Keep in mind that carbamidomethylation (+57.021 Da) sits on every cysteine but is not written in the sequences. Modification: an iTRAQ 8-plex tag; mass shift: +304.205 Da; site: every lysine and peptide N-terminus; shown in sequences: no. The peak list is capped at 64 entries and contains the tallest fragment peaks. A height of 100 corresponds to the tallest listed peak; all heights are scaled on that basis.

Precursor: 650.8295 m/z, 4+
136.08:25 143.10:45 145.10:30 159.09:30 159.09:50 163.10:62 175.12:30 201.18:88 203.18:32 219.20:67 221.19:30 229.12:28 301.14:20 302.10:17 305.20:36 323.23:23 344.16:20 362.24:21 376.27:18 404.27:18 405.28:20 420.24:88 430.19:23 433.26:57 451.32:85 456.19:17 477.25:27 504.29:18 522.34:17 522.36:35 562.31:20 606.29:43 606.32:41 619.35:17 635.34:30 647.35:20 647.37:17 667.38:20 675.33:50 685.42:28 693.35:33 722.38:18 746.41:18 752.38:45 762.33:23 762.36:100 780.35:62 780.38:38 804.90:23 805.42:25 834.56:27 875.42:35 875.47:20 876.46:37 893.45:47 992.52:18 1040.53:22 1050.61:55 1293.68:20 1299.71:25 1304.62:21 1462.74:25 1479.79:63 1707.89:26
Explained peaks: y1 +R 175.12, y5 834.56, y7 +SE 1050.61, y9++ +NE 647.35, y10 +W 1479.79, y12 +VE 1707.89, b1 +D 420.24, b4 +GES 693.35, b5 +S 780.38, b6 +I 893.45, b7 +V 992.52, y10-NH3 1462.74, b4-H2O 675.33, b5-H2O 762.36, a5 752.38, imm. W 159.09
Proposed sequence: DGESSIVEWNESEGAVKR
Confidence in the match: 99%
Modifications: only the fixed ones; Elemental formula: C97[13C]14H178N30[15N]2O39; Mass error: -17.3 ppm; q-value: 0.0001; Stretches of unproven order: G2-S4, N10-E11, S12-E13, G14-K17

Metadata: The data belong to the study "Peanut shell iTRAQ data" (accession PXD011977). Derived from Arachis hypogaea. Experimental condition: run type: fraction series; material: shell; extract: high-pH reversed-phase peptide fraction; itraq channels: mixed treatment conditions. The digestion used trypsin. For these measurements the instrument was TripleTOF 5600.